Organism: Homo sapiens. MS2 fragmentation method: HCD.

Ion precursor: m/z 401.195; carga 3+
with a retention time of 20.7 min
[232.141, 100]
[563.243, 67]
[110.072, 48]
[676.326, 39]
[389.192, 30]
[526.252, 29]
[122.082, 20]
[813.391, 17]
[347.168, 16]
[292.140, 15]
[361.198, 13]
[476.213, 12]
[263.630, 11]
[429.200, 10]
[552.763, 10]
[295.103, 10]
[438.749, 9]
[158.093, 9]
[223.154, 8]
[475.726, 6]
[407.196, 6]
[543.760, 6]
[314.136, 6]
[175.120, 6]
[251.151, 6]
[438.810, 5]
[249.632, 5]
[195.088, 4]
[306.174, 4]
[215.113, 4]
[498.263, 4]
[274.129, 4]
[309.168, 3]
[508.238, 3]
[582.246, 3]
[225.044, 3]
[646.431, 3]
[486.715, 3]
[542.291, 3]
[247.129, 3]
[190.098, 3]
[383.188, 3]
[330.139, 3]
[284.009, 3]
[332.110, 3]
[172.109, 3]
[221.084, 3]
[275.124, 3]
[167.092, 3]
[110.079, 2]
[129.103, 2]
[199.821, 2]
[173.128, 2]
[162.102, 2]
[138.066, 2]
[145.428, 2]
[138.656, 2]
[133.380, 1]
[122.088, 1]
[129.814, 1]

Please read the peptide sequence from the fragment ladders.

Precursor neutral mass is 1200.563 Da (m/z 401.195, charge state 3+).

The y series is read from the C-terminus and starts from water plus a proton (19.018):
y1 175.120: +156.102 = R
y2 232.141: +57.021 = G
y3 347.168: +115.027 = D
y4 476.213: +129.045 = E
y5 563.243: +87.030 = S
y6 676.326: +113.083 = L/I
y7 813.391: +137.065 = H
Spacing between the final y ion and MH+: 388.18 = an open gap

b ladder from the N-terminus, baseline proton = 1.007:
b? 389.192: +388.185 = an open gap
b? 526.252: +137.060 = H

The steps fix [gap 388.185]HLSEDGR, where a mass stands for residues that they leave open. I and L are not distinguished.

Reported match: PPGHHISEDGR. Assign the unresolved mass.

Gap 388.185 -> PPGH (388.186)
The whole peptide comes to 1200.564 Da, against 1200.563 measured.

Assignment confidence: almost certain
Explained peaks:
232.141 y2
563.243 y5
110.072 Imm-H
676.326 y6
389.192 b4
526.252 b5
813.391 y7
347.168 y3
292.140 internal PGH
361.198 a4
476.213 y4
263.630 b5^2
429.200 internal PGHH
552.763 y10^2
158.093 y1-NH3
223.154 internal HI-CO
475.726 y8^2
407.196 y7^2
543.760 y10-H2O^2
175.120 y1
251.151 internal HI
195.088 internal GH
215.113 y2-NH3
508.238 b5-H2O
247.129 internal HH-CO
330.139 y3-NH3
332.110 internal SED
275.124 internal HH
167.092 internal GH-CO